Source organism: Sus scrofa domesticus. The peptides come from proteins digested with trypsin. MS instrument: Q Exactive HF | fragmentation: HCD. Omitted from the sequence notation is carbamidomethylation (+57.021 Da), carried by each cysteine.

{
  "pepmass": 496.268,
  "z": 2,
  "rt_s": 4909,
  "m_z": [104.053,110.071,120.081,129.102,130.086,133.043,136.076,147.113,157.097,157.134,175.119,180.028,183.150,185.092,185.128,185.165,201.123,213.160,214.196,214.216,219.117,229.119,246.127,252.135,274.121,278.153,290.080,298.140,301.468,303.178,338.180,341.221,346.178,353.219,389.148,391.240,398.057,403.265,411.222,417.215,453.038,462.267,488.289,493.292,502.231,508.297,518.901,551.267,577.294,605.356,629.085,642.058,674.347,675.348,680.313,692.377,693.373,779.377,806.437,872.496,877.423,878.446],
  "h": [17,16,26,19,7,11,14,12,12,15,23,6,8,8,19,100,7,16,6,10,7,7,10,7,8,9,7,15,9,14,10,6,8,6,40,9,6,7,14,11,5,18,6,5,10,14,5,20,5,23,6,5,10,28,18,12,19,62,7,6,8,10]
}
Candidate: LVVECIMK [0.99]
PTMs: only the fixed ones
Share of listed intensity explained: 42%
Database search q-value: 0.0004
Neutral mass: 990.521 Da
Order taken from the database: none
Explained peaks: 185.165 = a2, 779.377 = y6, 389.148 = VEC internal, 551.267 = y4, 129.102 = y1-H2O, 680.313 = y5, 104.053 = imm(M), 213.160 = b2, 147.113 = y1, 133.043 = imm(C(cam)), 502.231 = VECI internal, 878.446 = y7, 278.153 = y2, 391.240 = y3, 130.086 = y1-NH3